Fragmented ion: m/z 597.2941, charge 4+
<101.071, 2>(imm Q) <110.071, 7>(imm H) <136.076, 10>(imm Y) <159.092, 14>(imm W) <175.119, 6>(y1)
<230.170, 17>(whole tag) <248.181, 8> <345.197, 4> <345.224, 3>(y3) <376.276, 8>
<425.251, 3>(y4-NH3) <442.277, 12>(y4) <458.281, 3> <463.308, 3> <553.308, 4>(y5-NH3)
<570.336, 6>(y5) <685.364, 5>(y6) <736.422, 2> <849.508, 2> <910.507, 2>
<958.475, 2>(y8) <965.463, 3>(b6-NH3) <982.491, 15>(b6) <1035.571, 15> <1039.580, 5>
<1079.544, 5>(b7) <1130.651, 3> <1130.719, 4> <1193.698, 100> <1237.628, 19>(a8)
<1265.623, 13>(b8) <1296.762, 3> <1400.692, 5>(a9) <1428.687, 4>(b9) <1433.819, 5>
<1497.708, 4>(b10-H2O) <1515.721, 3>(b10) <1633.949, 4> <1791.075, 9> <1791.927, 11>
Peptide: (+229.16)-SQHERDPWYSWDQPGLR
Confidence: almost certain
Modifications: a TMT 6/10/11-plex tag on the N-terminus
Calculated mass: 2385.1453 Da
Bond coverage: 10 of 16
Residues whose order the peaks leave open: S1-D6, G15-L16

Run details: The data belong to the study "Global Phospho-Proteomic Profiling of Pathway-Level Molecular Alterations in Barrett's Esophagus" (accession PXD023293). The sample derives from Homo sapiens. The sample: material: esophageal biopsy; multiplexed: Barrett's esophagus, paired adjacent normal and non-Barrett's control biopsies. Proteins were subjected to digestion with trypsin. Acquisition was done on Q Exactive HF-X. Note that fragments of known charge are reported as if singly charged.